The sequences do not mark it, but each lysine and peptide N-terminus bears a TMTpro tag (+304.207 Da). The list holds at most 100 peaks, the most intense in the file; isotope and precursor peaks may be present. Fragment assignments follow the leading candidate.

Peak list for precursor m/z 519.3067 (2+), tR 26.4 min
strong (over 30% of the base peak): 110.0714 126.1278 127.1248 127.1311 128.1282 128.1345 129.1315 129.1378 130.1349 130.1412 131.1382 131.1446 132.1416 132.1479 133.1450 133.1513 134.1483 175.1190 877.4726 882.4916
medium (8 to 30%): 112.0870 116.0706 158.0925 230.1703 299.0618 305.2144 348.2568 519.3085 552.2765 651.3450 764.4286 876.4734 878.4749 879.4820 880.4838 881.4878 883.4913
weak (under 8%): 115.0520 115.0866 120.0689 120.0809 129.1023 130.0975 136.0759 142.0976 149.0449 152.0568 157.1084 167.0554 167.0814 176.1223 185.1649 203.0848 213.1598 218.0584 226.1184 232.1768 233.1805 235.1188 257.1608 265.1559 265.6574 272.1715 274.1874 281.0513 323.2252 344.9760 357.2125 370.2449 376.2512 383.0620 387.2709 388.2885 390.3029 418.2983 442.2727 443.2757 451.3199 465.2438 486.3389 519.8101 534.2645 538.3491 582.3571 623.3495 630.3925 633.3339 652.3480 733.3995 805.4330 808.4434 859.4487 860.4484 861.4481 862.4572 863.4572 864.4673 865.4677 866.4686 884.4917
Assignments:
112.0870 immonium R-NH3
126.1278 reporter
127.1248 reporter
127.1311 reporter
128.1282 reporter
128.1345 reporter
129.1315 reporter
129.1378 reporter
130.1349 reporter
130.1412 reporter
131.1382 reporter
131.1446 reporter
132.1416 reporter
132.1479 reporter
133.1450 reporter
133.1513 reporter
134.1483 reporter
157.1084 y1-H2O
158.0925 y1-NH3
175.1190 y1
176.1223 y1 13C
257.1608 y2-NH3
274.1874 y2
305.2144 whole tag
357.2125 internal GSVL
370.2449 y3-NH3
387.2709 y3
465.2438 b2
486.3389 y4
519.3085 precursor^2+
519.8101 precursor^2+ 13C
534.2645 b3-H2O
552.2765 b3
623.3495 a4
630.3925 y6
633.3339 b4-H2O
651.3450 b4
652.3480 b4 13C
764.4286 b5
ID: CGSVLVR
Assignment confidence: 99%
Chemical formula: C38[13C]7H81N11[15N]2O12S
Intensity explained: 78%
From protein: Small ribosomal subunit protein uS5 (RPS2, P15880)
Species: Homo sapiens
Precursor neutral mass: 1036.599 Da
Stretches of unproven order: none

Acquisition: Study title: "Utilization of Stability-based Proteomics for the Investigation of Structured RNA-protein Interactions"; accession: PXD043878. The origin of the sample is Homo sapiens. Recorded for this sample: strain: LNCaP; material: nuclear lysate. Proteins were digested with trypsin. Recorded with HCD fragmentation (instrument: Orbitrap Exploris 480).